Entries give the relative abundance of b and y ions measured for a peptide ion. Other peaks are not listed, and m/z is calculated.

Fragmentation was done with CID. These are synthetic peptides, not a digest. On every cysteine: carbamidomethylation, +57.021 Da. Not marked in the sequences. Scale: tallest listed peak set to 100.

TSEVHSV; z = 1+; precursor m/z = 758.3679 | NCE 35
318.130 | 2 (b3)
342.177 | 45 (y3)
417.198 | 4 (b4)
441.246 | 16 (y4)
554.257 | 100 (b5)
570.288 | 6 (y5)
641.289 | 100 (b6)
657.320 | 2 (y6)

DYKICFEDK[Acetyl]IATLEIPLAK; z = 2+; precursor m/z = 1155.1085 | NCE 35
407.193 | 3 (b3)
428.287 | 66 (y4)
520.277 | 16 (b4)
541.371 | 21 (y5)
670.413 | 18 (y6)
677.821 | 4 (b10 2+)
680.307 | 9 (b5)
783.497 | 16 (y7)
820.405 | 1 (b13 2+)
827.376 | 6 (b6)
884.545 | 27 (y8)
895.474 | 2 (y15 2+)
941.469 | 3 (b15 2+)
955.582 | 59 (y9)
956.418 | 33 (b7)
989.995 | 3 (b16 2+)
1016.063 | 28 (y17 2+)
1046.537 | 2 (b17 2+)
1068.666 | 27 (y10)
1071.445 | 29 (b8)
1082.056 | 4 (b18 2+)
1097.595 | 100 (y18 2+)
1238.772 | 35 (y11)
1241.551 | 14 (b9)
1353.799 | 20 (y12)
1354.635 | 45 (b10)
1425.672 | 19 (b11)
1482.841 | 21 (y13)
1526.720 | 12 (b12)
1629.910 | 18 (y14)
1639.804 | 14 (b13)
1768.846 | 20 (b14)
1789.940 | 30 (y15)
1881.930 | 57 (b15)
1903.025 | 14 (y16)

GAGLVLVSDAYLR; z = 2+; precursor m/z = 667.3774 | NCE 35
288.203 | 9 (y2)
299.171 | 13 (b4)
398.240 | 30 (b5)
412.219 | 3 (y7 2+)
451.266 | 21 (y3)
511.324 | 35 (b6)
518.295 | 3 (y9 2+)
522.303 | 11 (y4)
574.837 | 3 (y10 2+)
603.348 | 5 (y11 2+)
610.392 | 65 (b7)
637.330 | 32 (y5)
638.867 | 11 (y12 2+)
697.424 | 20 (b8)
724.362 | 100 (y6)
812.451 | 7 (b9)
823.431 | 74 (y7)
883.488 | 13 (b10)
936.515 | 100 (y8)
1035.583 | 41 (y9)
1046.552 | 11 (b11)
1159.636 | 11 (b12)

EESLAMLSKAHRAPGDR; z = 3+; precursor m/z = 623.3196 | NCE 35
175.119 | 2 (y1)
259.092 | 4 (b2)
336.183 | 2 (y6 2+)
346.124 | 3 (b3)
347.167 | 2 (y3)
404.712 | 5 (y7 2+)
440.231 | 29 (y8 2+)
444.220 | 7 (y4)
459.209 | 2 (b4)
495.252 | 3 (b9 2+)
504.278 | 12 (y9 2+)
515.257 | 6 (y5)
530.246 | 6 (b5)
547.794 | 46 (y10 2+)
599.300 | 4 (b11 2+)
604.336 | 64 (y11 2+)
661.286 | 10 (b6)
669.857 | 88 (y12 2+)
671.358 | 9 (y6)
677.351 | 3 (b12 2+)
705.375 | 100 (y13 2+)
712.869 | 2 (b13 2+)
761.917 | 23 (y14 2+)
774.370 | 2 (b7)
789.906 | 2 (b15 2+)
805.433 | 78 (y15 2+)
847.420 | 43 (b16 2+)
861.402 | 5 (b8)
869.954 | 6 (y16 2+)
989.497 | 3 (b9)

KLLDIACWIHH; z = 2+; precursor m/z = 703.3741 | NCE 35
242.186 | 6 (b2)
292.194 | 3 (b5 2+)
293.136 | 16 (y2)
355.270 | 10 (b3)
406.220 | 6 (y3)
468.729 | 6 (y7 2+)
470.297 | 35 (b4)
526.243 | 6 (y8 2+)
557.310 | 3 (b9 2+)
583.381 | 58 (b5)
592.299 | 19 (y4)
625.839 | 42 (b10 2+)
639.327 | 48 (y10 2+)
654.419 | 29 (b6)
752.330 | 32 (y5)
814.449 | 16 (b7)
823.367 | 81 (y6)
936.451 | 65 (y7)
1000.528 | 16 (b8)
1051.478 | 39 (y8)
1113.613 | 61 (b9)
1164.562 | 42 (y9)
1250.671 | 100 (b10)
1277.646 | 13 (y10)

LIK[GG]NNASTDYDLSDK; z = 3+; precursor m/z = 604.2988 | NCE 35
227.175 | 16 (b2)
262.140 | 2 (y2)
349.172 | 11 (y3)
370.677 | 28 (y6 2+)
384.722 | 45 (b6 2+)
428.238 | 23 (b7 2+)
462.256 | 9 (y4)
469.313 | 11 (b3)
478.714 | 31 (y8 2+)
522.230 | 25 (y9 2+)
536.275 | 32 (b9 2+)
557.749 | 2 (y10 2+)
577.283 | 16 (y5)
617.807 | 3 (b10 2+)
671.792 | 10 (y12 2+)
675.320 | 9 (b11 2+)
697.399 | 7 (b5)
731.862 | 3 (b12 2+)
740.346 | 22 (y6)
768.436 | 19 (b6)
775.378 | 12 (b13 2+)
792.860 | 100 (y13 2+)
832.892 | 6 (b14 2+)
849.402 | 5 (y14 2+)
855.373 | 40 (y7)
956.516 | 43 (b8)
1043.453 | 49 (y9)
1114.490 | 2 (y10)

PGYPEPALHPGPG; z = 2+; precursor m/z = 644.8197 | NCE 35
230.114 | 3 (y3)
318.145 | 29 (b3)
327.166 | 23 (y4)
415.198 | 4 (b4)
464.225 | 4 (y5)
481.740 | 1 (b9 2+)
486.251 | 13 (y10 2+)
530.267 | 3 (b10 2+)
544.240 | 17 (b5)
558.777 | 5 (b11 2+)
567.783 | 27 (y11 2+)
577.309 | 2 (y6)
596.293 | 3 (y12 2+)
607.304 | 4 (b12 2+)
712.330 | 1 (b7)
745.399 | 39 (y8)
825.414 | 5 (b8)
874.442 | 7 (y9)
962.473 | 49 (b9)
971.495 | 100 (y10)
1059.526 | 5 (b10)
1116.547 | 2 (b11)
1134.558 | 2 (y11)
1191.579 | 3 (y12)

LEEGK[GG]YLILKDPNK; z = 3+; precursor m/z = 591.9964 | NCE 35
243.134 | 25 (b2)
261.156 | 5 (y2)
357.711 | 7 (y6 2+)
358.208 | 100 (y3)
372.177 | 6 (b3)
414.253 | 4 (y7 2+)
429.198 | 2 (b4)
470.795 | 5 (y8 2+)
473.235 | 10 (y4)
474.245 | 6 (b7 2+)
530.787 | 4 (b8 2+)
552.327 | 4 (y9 2+)
601.330 | 8 (y5)
651.377 | 8 (b10 2+)
671.336 | 5 (b5)
673.396 | 7 (y10 2+)
701.906 | 29 (y11 2+)
708.890 | 91 (b11 2+)
714.414 | 16 (y6)
757.417 | 19 (b12 2+)
766.428 | 92 (y12 2+)
814.438 | 4 (b13 2+)
827.499 | 7 (y7)
830.949 | 22 (y13 2+)
834.399 | 3 (b6)
940.583 | 2 (y8)
947.483 | 8 (b7)
1060.567 | 8 (b8)
1173.651 | 5 (b9)

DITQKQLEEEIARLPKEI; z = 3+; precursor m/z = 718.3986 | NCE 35
229.118 | 4 (b2)
243.650 | 12 (y4 2+)
261.145 | 1 (y2)
330.166 | 3 (b3)
389.239 | 3 (y3)
414.235 | 3 (b7 2+)
458.225 | 3 (b4)
470.303 | 7 (y8 2+)
478.756 | 1 (b8 2+)
486.292 | 21 (y4)
534.824 | 10 (y9 2+)
543.277 | 6 (b9 2+)
586.320 | 3 (b5)
599.376 | 38 (y5)
607.799 | 10 (b10 2+)
663.867 | 9 (y11 2+)
664.341 | 9 (b11 2+)
720.409 | 4 (y12 2+)
755.477 | 10 (y6)
777.910 | 37 (b13 2+)
784.438 | 21 (y13 2+)
826.515 | 35 (y7)
827.462 | 19 (b7)
834.452 | 72 (b14 2+)
848.486 | 40 (y14 2+)
882.978 | 10 (b15 2+)
912.515 | 16 (y15 2+)
939.599 | 16 (y8)
947.026 | 100 (b16 2+)
956.505 | 10 (b8)
963.039 | 68 (y16 2+)
1011.547 | 9 (b17 2+)
1068.641 | 9 (y9)
1085.547 | 6 (b9)
1197.684 | 6 (y10)
1214.590 | 10 (b10)
1326.726 | 1 (y11)
1327.674 | 3 (b11)
1439.810 | 3 (y12)
1667.896 | 3 (b14)

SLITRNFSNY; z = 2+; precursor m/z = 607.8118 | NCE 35
182.081 | 8 (y1)
201.123 | 21 (b2)
286.182 | 1 (b5 2+)
296.124 | 22 (y2)
314.207 | 31 (b3)
383.156 | 36 (y3)
415.255 | 6 (b4)
416.737 | 3 (b7 2+)
451.212 | 5 (y7 2+)
460.253 | 3 (b8 2+)
507.754 | 100 (y8 2+)
517.275 | 92 (b9 2+)
530.225 | 12 (y4)
564.296 | 2 (y9 2+)
571.356 | 21 (b5)
644.267 | 13 (y5)
685.399 | 18 (b6)
800.369 | 17 (y6)
832.468 | 68 (b7)
901.416 | 55 (y7)
919.500 | 50 (b8)
1014.500 | 37 (y8)
1033.542 | 30 (b9)

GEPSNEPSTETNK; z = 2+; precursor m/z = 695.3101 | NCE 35
362.203 | 1 (y3)
602.278 | 100 (y11 2+)
614.242 | 5 (b6)
776.378 | 11 (y7)
905.421 | 2 (y8)
1019.464 | 1 (y9)
1203.549 | 2 (y11)

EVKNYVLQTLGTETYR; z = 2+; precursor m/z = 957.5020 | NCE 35
439.230 | 12 (y3)
471.256 | 6 (b4)
568.273 | 12 (y4)
634.320 | 9 (b5)
669.320 | 18 (y5)
726.342 | 85 (y6)
733.388 | 15 (b6)
839.426 | 35 (y7)
843.446 | 65 (y14 2+)
846.472 | 15 (b7)
892.981 | 68 (y15 2+)
940.473 | 85 (y8)
974.531 | 9 (b8)
1068.532 | 62 (y9)
1075.578 | 9 (b9)
1181.616 | 100 (y10)
1188.662 | 18 (b10)
1245.684 | 6 (b11)
1280.684 | 53 (y11)
1346.731 | 6 (b12)
1443.748 | 29 (y12)
1475.774 | 6 (b13)
1557.791 | 32 (y13)
1739.885 | 3 (b15)